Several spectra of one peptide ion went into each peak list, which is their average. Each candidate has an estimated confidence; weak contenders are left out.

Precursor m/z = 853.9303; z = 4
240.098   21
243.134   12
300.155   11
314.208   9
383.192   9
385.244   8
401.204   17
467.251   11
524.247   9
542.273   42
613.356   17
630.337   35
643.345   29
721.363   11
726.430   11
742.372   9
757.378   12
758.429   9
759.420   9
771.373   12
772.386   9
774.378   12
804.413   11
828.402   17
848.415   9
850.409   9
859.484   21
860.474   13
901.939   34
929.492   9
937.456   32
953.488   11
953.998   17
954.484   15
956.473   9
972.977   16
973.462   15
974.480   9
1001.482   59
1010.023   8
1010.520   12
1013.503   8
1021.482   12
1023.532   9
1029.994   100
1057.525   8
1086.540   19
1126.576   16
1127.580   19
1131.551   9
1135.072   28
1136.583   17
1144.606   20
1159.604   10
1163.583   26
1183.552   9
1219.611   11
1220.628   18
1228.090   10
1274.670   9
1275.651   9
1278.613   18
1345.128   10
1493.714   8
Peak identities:
243.13 y3++ +YFR
542.27 y4 +G
771.37 y13++
828.40 y14++ +N
901.94 y15++ +F
937.46 y16++ +A
972.98 y17++ +A
1001.48 y18++ +G
1029.99 y19++ +G
1086.54 y20++ +L
1135.07 y21++ +P
1163.58 y22++ +G
1228.09 y23++ +E
1278.61 y24++ +T
314.21 b3 +IVT
385.24 b4 +A
613.36 b6 +LD
726.43 b7 +I
1144.61 b11
1021.48 y19-NH3++
1126.58 b11-H2O
300.16 int ALD
401.20 int TALD
1127.58 b11-H2O isotope
Best hit: IVTALDIMTEGPLGGAAFNNEFGRPALN[Deamidated]GYFR, 95%
Monoisotopic mass: 3411.6922 Da
Share of listed intensity explained: 54%
Bonds covered: 18 of 31
Stretches of unproven order: I1-T3, L5-D6, N20-N28, Y30-R32

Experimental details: Derived from Escherichia coli. The spectra were recorded with HCD fragmentation.